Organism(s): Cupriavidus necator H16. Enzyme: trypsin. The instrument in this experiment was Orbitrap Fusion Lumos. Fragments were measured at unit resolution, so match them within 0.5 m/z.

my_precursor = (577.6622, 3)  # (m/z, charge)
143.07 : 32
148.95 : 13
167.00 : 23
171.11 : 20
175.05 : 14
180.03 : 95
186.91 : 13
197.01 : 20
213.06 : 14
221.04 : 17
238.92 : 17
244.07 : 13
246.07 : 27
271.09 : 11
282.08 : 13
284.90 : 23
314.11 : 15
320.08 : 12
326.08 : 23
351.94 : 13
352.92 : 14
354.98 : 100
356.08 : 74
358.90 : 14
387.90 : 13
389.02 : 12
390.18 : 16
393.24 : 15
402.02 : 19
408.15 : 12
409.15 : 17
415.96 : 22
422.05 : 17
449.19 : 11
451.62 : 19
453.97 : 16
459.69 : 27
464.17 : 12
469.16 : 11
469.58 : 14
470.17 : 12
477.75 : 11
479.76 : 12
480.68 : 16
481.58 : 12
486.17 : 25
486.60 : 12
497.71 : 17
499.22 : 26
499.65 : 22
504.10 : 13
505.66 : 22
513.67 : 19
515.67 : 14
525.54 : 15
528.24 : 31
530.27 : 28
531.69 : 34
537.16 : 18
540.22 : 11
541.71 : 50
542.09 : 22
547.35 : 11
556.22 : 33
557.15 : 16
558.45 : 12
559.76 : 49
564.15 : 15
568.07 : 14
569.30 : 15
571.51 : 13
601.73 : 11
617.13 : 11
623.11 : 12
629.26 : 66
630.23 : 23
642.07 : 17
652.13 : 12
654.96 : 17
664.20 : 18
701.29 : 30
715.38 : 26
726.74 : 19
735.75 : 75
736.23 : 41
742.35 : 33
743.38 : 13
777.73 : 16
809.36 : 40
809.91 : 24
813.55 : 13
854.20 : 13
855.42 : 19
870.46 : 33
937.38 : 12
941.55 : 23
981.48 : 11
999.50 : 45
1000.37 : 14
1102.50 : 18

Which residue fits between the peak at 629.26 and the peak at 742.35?
Gap 113.09: leucine or isoleucine (L/I), residue mass 113.08.

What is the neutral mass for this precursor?
1729.965 Da. Working: subtract the proton mass 1.00728 from the m/z, then multiply by 3.

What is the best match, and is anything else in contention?
LM[Oxidation]ETLKEGAIVNGIVK
Confidence: near certain, 99%
Other possibilities: none found

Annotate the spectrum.
180.03 y3^2+; 246.07 y2; 390.18 b3; 459.69 b8^2+; 530.27 y5; 629.26 y6; 630.23 y6 M+1; 735.75 y14^2+; 742.35 y7; 809.36 y15^2+; 870.46 y9; 999.50 y10; 1000.37 y10 M+1; 1102.50 b10